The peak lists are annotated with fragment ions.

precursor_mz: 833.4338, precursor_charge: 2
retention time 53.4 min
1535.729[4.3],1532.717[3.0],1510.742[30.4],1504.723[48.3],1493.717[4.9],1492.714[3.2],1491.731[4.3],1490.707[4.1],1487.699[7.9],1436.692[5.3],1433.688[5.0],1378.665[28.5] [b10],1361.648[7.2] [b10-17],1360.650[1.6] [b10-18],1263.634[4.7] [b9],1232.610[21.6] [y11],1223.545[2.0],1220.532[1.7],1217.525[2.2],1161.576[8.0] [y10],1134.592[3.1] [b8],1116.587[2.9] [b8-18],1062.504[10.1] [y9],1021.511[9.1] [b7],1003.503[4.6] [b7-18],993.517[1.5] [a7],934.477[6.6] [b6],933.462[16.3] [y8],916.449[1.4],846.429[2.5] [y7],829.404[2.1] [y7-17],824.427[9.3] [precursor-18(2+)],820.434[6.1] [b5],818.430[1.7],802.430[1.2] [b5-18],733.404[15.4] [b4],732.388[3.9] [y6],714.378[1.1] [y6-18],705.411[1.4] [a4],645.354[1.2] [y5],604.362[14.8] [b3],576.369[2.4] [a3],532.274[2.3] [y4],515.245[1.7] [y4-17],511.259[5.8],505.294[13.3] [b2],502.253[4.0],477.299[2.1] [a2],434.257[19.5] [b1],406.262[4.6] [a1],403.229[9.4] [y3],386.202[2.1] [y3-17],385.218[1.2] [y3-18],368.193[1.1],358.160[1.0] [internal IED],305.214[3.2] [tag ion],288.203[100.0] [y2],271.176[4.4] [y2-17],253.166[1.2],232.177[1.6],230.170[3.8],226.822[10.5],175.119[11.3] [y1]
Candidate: [TMTpro]-EAVESNSIEDLR, very strong
Elemental formula: C63[13C]7H117N17[15N]2O27
Precursor error: -0.7 ppm
Bonds covered: 11 of 11
Precursor neutral mass: 1664.853 Da

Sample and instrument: The biological material was derived from Bdellovibrio bacteriovorus HD100. Sample conditions: strain: HD100 and K-12 MG1655; material: cell pellet; genotype: wild type; medium: Ca/HEPES buffer. Digested with trypsin. The measurements were made on Orbitrap Fusion Lumos.